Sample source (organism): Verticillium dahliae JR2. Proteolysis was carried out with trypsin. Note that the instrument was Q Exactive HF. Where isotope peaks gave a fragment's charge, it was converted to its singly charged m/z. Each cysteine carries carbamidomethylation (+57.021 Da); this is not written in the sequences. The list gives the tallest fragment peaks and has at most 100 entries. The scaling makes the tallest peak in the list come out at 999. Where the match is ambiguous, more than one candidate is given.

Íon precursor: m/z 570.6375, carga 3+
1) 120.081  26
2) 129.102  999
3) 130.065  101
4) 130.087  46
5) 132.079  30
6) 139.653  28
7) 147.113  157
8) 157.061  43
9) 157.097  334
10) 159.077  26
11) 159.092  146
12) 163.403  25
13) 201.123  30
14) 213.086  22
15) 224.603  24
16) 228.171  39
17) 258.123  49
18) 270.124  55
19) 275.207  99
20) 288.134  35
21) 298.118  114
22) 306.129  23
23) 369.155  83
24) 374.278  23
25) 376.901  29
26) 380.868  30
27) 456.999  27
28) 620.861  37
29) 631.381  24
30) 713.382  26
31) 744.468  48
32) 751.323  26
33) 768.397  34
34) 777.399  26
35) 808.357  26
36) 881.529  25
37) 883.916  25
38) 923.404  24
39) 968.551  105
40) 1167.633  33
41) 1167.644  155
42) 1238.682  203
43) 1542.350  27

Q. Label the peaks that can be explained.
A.
* 129.10 = a2+
* 130.09 = y1-NH3+
* 147.11 = y1+
* 157.10 = b2+
* 159.09 = imm W
* 228.17 = int VK
* 258.12 = int WA
* 275.21 = y2+
* 374.28 = y3+
* 631.38 = y5+
* 744.47 = y6+
* 768.40 = y13-H2O++
* 777.40 = y13++
* 881.53 = y7+
* 968.55 = y8+
* 1167.64 = y10+
* 1238.68 = y11+

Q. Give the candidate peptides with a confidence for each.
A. GVEWAAQSHLEQVKK (confident)